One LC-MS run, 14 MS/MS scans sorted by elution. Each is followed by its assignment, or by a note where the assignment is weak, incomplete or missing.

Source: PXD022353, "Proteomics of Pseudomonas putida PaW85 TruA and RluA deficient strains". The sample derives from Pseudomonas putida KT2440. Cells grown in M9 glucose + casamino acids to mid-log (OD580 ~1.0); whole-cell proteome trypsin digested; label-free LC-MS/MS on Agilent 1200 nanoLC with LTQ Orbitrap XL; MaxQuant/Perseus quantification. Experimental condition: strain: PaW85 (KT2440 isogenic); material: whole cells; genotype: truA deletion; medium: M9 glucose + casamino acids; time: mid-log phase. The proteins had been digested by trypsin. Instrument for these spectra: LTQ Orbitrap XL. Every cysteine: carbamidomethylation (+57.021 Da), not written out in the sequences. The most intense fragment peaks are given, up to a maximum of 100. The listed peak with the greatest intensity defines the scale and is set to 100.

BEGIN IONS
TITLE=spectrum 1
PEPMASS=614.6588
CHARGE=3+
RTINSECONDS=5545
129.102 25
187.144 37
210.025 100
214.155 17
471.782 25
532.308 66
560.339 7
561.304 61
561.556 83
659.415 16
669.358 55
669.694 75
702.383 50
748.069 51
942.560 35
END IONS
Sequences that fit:
1) QITANAGDEPSVVAN[Deamidated]KVK - 55%
Marked peaks: 129.10 (y1-H2O) | 214.16 (a2) | 471.78 (y9++) | 560.34 (y5) | 659.42 (y6) | 942.56 (y9)

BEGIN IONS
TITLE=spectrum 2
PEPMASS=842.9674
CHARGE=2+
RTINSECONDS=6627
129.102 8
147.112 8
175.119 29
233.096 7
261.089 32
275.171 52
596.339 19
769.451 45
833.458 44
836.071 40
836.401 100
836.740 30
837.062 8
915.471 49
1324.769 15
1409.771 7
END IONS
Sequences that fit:
1) EMVSQALRPGIGAVGAK via the M+1 peak - 90%
Chemical formula: C72H126N22O22S | Theoretical neutral mass: 1682.9138 Da | Intensity explained: 53% | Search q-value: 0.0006
Marked peaks: 129.10 (y1-H2O) | 147.11 (y1) | 233.10 (a2) | 261.09 (b2) | 275.17 (y3) | 769.45 (y9) | 833.46 (p-H2O++) | 915.47 (b8) | 1324.77 (y14)

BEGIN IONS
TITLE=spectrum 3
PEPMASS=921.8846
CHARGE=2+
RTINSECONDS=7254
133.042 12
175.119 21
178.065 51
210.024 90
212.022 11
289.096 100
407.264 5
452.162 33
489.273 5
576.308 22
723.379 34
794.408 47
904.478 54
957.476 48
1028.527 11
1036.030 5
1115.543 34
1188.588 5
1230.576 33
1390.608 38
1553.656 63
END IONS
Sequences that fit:
1) CQYCDSAYAFSGGTVR via the M+1 peak - 99%
Chemical formula: C77H112N22O27S2 | Theoretical neutral mass: 1840.7509 Da | Intensity explained: 69% | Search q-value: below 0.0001
Marked peaks: 133.04 (a1) | 175.12 (y1) | 289.10 (b2) | 452.16 (b3) | 489.27 (y5) | 576.31 (y6) | 723.38 (y7) | 794.41 (y8) | 957.48 (y9) | 1028.53 (y10) | 1115.54 (y11) | 1230.58 (y12) | 1390.61 (y13) | 1553.66 (y14)

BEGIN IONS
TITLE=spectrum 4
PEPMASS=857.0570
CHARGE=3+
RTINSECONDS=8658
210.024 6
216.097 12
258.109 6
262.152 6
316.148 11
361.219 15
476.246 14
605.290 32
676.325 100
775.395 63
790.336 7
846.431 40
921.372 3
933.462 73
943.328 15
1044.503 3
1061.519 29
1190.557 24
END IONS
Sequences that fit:
1) ISDMSQQMATASQQ[Deamidated]QSAVAEDVSR - 55%
2) ISDMSQQMATASQQQSAVAEDVSR via the M+1 peak - 30%
The extra dalton could be deamidation or an isotope peak.
Marked peaks, taking the likeliest candidate: 216.10 (internal-SQ) | 258.11 (internal-QQ[Deamidated]) | 262.15 (y2) | 316.15 (b3) | 361.22 (y3) | 476.25 (y4) | 605.29 (y5) | 676.33 (y6) | 775.40 (y7) | 790.34 (b7) | 846.43 (y8) | 921.37 (b8) | 933.46 (y9) | 1044.50 (y10-NH3) | 1061.52 (y10) | 1190.56 (y11)

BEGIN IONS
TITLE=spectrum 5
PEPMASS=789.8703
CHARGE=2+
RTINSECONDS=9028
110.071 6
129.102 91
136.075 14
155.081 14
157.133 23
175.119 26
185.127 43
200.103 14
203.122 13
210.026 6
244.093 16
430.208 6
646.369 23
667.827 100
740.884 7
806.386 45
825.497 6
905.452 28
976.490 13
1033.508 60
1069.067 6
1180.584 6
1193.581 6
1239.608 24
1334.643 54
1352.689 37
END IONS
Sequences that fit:
1) DQPGFGAVGESMGGLR via the M+1 peak - 90%
Chemical formula: C66H104N20O23S | Theoretical neutral mass: 1576.7304 Da | Intensity explained: 54% | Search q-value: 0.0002
Marked peaks: 155.08 (internal-PG) | 175.12 (y1) | 244.09 (b2) | 430.21 (internal-QPGF) | 667.83 (y14++) | 806.39 (y8) | 905.45 (y9) | 976.49 (y10) | 1033.51 (y11) | 1180.58 (y12) | 1334.64 (y14)

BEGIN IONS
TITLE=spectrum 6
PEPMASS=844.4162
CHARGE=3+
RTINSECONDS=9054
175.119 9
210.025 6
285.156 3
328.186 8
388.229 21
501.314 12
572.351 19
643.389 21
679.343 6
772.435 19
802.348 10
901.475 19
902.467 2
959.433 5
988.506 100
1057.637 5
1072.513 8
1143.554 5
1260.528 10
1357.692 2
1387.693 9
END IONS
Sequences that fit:
1) EKGAQN[Deamidated]GCILAGDNISEEAAIAAAR via the M+1 peak - 85%
Chemical formula: C103H172N32O40S | Theoretical neutral mass: 2529.2129 Da | Intensity explained: 82%
Marked peaks: 175.12 (y1) | 388.23 (y4) | 501.31 (y5) | 572.35 (y6) | 643.39 (y7) | 772.44 (y8) | 901.48 (y9) | 959.43 (b9) | 988.51 (y10) | 1072.51 (b10) | 1143.55 (b11) | 1387.69 (y14)

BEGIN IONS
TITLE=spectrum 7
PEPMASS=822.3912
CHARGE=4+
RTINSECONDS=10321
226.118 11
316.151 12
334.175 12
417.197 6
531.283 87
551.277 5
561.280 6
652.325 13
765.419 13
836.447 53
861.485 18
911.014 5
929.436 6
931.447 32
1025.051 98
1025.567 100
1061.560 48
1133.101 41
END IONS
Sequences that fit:
1) LGYYYSTAKADDVYDDVNGNPQALTGEAFK via the M+1 peak - 45%
2) LGYYYSTAKADDVYDDVN[Deamidated]GNPQALTGEAFK - 10%
The extra dalton could be deamidation or an isotope peak.
Marked peaks, taking the likeliest candidate: 226.12 (internal-PQ) | 334.18 (b3) | 531.28 (y10++) | 551.28 (y5) | 652.33 (y6) | 765.42 (y7) | 836.45 (y8) | 1061.56 (y10)

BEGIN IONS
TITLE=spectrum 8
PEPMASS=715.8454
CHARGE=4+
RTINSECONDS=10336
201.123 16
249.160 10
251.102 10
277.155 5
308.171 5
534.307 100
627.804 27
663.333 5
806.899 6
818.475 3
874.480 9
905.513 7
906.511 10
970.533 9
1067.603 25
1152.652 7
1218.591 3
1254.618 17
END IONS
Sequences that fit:
1) SIAFSGEEGPATVGVMAPGEYEFGTAKR via the M+2 peak - 50%
2) SIAFEGSEGPATVGVMAPGEYEFGTAKR via the M+2 peak - 10%
The evidence is split between these peptides.
Marked peaks, taking the likeliest candidate: 201.12 (b2) | 627.80 (y11++) | 663.33 (y12++) | 806.90 (y15++) | 1254.62 (y11)

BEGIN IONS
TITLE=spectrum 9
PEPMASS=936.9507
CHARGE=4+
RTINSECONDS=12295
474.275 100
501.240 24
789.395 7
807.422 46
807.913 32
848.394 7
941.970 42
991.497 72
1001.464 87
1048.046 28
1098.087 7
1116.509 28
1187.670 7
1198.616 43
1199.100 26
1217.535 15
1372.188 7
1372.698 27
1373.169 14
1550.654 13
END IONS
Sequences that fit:
1) VRVINDVSEMDKVQPGDVLVSDMTDPDWEPVMK via the M+1 peak - 90%
Chemical formula: C161H259N41O55S3 | Theoretical neutral mass: 3742.7892 Da | Intensity explained: 85% | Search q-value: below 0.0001
Marked peaks: 474.28 (y4) | 501.24 (y8++) | 789.40 (y6) | 807.42 (b14++) | 941.97 (b17++) | 991.50 (b18++) | 1001.46 (y8) | 1048.05 (b19++) | 1116.51 (y9) | 1198.62 (b22++) | 1217.54 (y10) | 1372.19 (b25++) | 1372.70 (b25++ iso1) | 1550.65 (y13)

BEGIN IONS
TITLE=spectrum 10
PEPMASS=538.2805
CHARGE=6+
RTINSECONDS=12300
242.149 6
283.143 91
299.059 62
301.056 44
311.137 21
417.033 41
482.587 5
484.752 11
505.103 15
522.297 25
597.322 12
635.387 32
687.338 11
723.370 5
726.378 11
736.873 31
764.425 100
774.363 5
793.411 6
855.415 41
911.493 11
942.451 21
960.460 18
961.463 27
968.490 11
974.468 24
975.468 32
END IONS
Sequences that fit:
1) ASRPWDKGRDGFVLSDGAGALVLEELEHAK via the M+1 peak - 60%
Marked peaks: 484.75 (y8++) | 597.32 (y5) | 687.34 (b12++) | 726.38 (y6) | 736.87 (b13++) | 793.41 (b14++) | 855.42 (y7) | 968.49 (y8)

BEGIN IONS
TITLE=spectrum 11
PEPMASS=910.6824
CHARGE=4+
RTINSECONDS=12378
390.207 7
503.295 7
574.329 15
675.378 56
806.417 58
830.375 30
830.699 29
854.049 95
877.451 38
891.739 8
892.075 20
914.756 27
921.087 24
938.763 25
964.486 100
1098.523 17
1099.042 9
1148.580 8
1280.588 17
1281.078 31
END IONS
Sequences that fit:
1) NAADASQHASGASEQAHGGREVVEEAISAMTALSQR via the M+3 peak - 75%
2) N[Deamidated]AADASQHASGASEQAHGGREVVEEAISAMTALSQR via the M+2 peak - 10%
The extra dalton could be deamidation or an isotope peak.
Marked peaks, taking the likeliest candidate: 390.21 (y3) | 503.30 (y4) | 574.33 (y5) | 675.38 (y6) | 806.42 (y7) | 830.38 (b25+++) | 854.05 (b26+++) | 877.45 (y8) | 891.74 (b27+++) | 892.08 (b27+++ iso1) | 964.49 (y9) | 1280.59 (b26++) | 1281.08 (b26++ iso1)

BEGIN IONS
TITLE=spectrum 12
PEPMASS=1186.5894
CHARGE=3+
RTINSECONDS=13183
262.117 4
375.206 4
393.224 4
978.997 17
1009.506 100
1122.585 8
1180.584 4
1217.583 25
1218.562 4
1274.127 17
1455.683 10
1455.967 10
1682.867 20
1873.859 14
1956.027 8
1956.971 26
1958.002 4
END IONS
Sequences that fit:
1) LTDAVRDGLVDQAQSLPDTDWHIPQLYDFAR via the M+2 peak - 60%
Marked peaks: 393.22 (y3) | 1009.51 (y8) | 1122.59 (y9) | 1217.58 (b22++) | 1274.13 (b23++) | 1682.87 (b16) | 1873.86 (y15)

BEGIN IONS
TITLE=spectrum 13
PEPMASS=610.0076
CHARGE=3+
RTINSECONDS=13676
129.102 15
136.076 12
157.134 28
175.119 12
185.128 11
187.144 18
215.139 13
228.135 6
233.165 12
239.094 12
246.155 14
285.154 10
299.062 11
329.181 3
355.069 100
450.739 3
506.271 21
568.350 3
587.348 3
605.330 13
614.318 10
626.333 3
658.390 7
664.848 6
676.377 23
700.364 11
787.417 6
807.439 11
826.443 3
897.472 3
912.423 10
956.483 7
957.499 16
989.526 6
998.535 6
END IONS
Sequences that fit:
1) TLTLATGTATASLHDKAR - 90%
Chemical formula: C77H134N24O27 | Theoretical neutral mass: 1826.9850 Da | Precursor mass error: +8.7 ppm | Intensity explained: 27% | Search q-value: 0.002
Marked peaks: 175.12 (y1) | 187.14 (a2) | 215.14 (b2) | 246.16 (y2) | 605.33 (y12-H2O++) | 614.32 (y12++) | 626.33 (y5) | 664.85 (y13++) | 700.36 (y14++) | 807.44 (y16++) | 826.44 (y7) | 897.47 (y8) | 998.54 (y9)

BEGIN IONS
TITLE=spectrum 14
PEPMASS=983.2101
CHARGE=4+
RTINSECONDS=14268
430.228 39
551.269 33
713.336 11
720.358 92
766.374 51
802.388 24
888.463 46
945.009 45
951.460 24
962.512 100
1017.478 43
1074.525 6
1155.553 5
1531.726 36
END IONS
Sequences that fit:
1) MSPTDLADVSGYTYTYLM[Oxidation]NGQAPDGNWTGVFKPGEK via the M+3 peak - 40%
2) M[Oxidation]SPTDLADVSGYTYTYLMNGQAPDGNWTGVFKPGEK via the M+3 peak - 20%
Positional isomers that this scan does not fully resolve.
Marked peaks, taking the likeliest candidate: 430.23 (y4) | 766.37 (y14++) | 951.46 (y18++) | 962.51 (y9) | 1531.73 (y14)